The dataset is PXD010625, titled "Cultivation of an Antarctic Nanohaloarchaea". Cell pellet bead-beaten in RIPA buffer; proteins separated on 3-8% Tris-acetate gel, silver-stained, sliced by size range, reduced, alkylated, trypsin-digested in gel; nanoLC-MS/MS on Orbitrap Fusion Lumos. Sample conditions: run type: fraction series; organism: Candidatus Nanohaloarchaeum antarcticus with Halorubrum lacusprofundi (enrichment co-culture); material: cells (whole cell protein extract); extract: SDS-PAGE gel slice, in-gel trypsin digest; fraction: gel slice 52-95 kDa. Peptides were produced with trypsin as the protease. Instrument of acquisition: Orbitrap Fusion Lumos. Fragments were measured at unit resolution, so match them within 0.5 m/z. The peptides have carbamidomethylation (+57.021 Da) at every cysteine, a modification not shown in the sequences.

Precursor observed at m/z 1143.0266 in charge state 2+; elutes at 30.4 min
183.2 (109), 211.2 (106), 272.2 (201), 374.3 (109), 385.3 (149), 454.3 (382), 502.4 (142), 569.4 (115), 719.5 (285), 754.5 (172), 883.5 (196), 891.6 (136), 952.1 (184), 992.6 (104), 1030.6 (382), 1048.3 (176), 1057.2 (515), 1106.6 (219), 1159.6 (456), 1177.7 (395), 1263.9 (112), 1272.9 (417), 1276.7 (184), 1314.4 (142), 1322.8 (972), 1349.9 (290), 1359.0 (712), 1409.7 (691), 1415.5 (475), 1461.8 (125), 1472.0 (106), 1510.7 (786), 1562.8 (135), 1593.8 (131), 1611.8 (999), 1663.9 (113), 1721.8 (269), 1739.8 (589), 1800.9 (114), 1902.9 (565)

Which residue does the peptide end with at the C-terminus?
Residue: arginine (R).

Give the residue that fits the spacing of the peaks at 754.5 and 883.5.
A residue mass of 129.0, that of glutamate (E), matches the observed gap of 129.0.

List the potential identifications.
ATPIYQTTSYEFENADHAAR
Reliability: 99%

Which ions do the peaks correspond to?
454.3 -> y4 | 569.4 -> y5 +D | 754.5 -> y7 +NA | 883.5 -> y8 +E | 1030.6 -> y9 +F | 1159.6 -> y10 +E | 1322.8 -> y11 +Y | 1409.7 -> y12 +S | 1510.7 -> y13 +T | 1611.8 -> y14 +T | 1739.8 -> y15 +Q | 1902.9 -> y16 +Y | 952.1 -> y16^2+ | 1057.2 -> y18^2+ +PI | 1593.8 -> y14-18 | 1721.8 -> y15-18 | 1048.3 -> y18-18^2+

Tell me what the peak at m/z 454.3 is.
m/z 454.3 represents y4, namely the last 4 residues (HAAR), charge 1+.